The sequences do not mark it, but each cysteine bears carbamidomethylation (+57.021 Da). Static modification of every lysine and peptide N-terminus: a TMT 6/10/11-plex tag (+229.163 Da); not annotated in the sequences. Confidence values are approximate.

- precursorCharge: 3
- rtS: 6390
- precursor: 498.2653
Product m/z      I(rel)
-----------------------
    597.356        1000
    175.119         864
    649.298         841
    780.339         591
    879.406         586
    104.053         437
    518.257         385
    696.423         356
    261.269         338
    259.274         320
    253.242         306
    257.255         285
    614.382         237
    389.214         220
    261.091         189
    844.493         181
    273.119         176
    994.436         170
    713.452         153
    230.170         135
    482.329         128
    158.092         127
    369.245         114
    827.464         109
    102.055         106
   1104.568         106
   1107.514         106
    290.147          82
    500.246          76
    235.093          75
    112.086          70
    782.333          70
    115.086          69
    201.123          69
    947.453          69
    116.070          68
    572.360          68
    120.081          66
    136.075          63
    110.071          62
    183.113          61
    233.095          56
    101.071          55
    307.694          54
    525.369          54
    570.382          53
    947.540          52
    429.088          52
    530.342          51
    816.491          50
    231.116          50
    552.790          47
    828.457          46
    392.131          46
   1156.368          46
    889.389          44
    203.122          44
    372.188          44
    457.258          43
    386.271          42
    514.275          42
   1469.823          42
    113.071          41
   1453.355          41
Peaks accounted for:
m/z 597.356: b3-17
m/z 175.119: y1
m/z 649.298: y5
m/z 780.339: y6
m/z 879.406: y7
m/z 104.053: immonium M
m/z 518.257: y4
m/z 696.423: b4-17
m/z 614.382: b3
m/z 389.214: y3
m/z 261.091: internal-ME
m/z 844.493: b5
m/z 273.119: y2-17
m/z 994.436: y8
m/z 713.452: b4
m/z 230.170: intact tag
m/z 482.329: b2-17
m/z 158.092: y1-17
m/z 827.464: b5-17
m/z 102.055: immonium E
m/z 1104.568: b7
m/z 1107.514: y9
m/z 290.147: y2
m/z 500.246: y4-18
m/z 112.086: immonium R-17
m/z 233.095: internal-ME-28
m/z 307.694: b3^2
m/z 816.491: a5
m/z 231.116: internal-VM
m/z 552.790: b7^2
m/z 392.131: internal-MME
m/z 203.122: internal-VM-28
m/z 372.188: y3-17
m/z 386.271: b1
Hits:
* RLDVMMEVDR: 0.99
Modified residues: only the fixed ones; Theoretical neutral mass: 1491.7741 Da; Precursor mass error: +0.0 ppm; Explained intensity: 74%; Bond coverage: 9 of 9; Protein: Cilia- and flagella-associated protein 45 (MGAL_10B036346, A0A8B6EZW6); Residues: 237-246; Taxon: Mytilus galloprovincialis; Measured neutral mass: 1491.774 Da

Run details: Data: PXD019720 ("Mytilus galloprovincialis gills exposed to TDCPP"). In terms of species, the sample is from Mytilus galloprovincialis. The peptides result from digestion with trypsin. Mass spectrometer used: LTQ Orbitrap Elite.